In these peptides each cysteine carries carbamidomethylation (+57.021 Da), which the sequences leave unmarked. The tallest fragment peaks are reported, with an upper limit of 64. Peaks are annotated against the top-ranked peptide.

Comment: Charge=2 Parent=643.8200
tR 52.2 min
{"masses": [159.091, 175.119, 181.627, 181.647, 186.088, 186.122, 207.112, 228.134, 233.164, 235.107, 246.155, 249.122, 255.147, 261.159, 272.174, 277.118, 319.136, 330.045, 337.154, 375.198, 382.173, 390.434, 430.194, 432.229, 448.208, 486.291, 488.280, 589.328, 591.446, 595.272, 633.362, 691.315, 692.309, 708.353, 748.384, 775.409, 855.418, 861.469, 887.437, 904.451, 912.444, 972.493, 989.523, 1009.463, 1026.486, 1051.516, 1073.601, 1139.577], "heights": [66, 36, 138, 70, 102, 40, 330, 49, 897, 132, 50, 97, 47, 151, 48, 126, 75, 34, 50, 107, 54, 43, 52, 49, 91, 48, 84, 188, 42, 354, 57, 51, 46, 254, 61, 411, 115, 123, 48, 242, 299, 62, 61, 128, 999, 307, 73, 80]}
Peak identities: 448.21 -> y4, 595.27 -> y5 +F, 708.35 -> y6 +I, 855.42 -> y7 +F, 912.44 -> y8 +G, 1026.49 -> y9 +N, 1139.58 -> y10 +I, 261.16 -> b2 +FI, 375.20 -> b3 +N, 432.23 -> b4 +G, 430.19 -> y4-H2O, 1009.46 -> y9-NH3, 233.16 -> a2, 228.13 -> internal-IN, 249.12 -> internal-FE-CO, 277.12 -> internal-FE, 319.14 -> internal-NGF
Best hit: FINGFIFEGDK
Conf.: high, 99%
PTMs: none | Mass error: -6.9 ppm | Backbone bonds with an ion: 7 of 10 | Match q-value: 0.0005 | From protein: Vacuolar transporter chaperone complex subunit 2 (VTC2, P43585) | Taxon: Saccharomyces cerevisiae | Precursor neutral mass: 1285.625 Da

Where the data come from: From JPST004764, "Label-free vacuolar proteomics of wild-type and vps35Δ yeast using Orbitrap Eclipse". Sample: Saccharomyces cerevisiae. Conditions of this sample: strain: BY4741; material: isolated vacuoles; genotype: wild type; time: stationary phase. Peptides were produced with trypsin as the protease. Instrument used: Orbitrap Eclipse. Fragmentation used: HCD.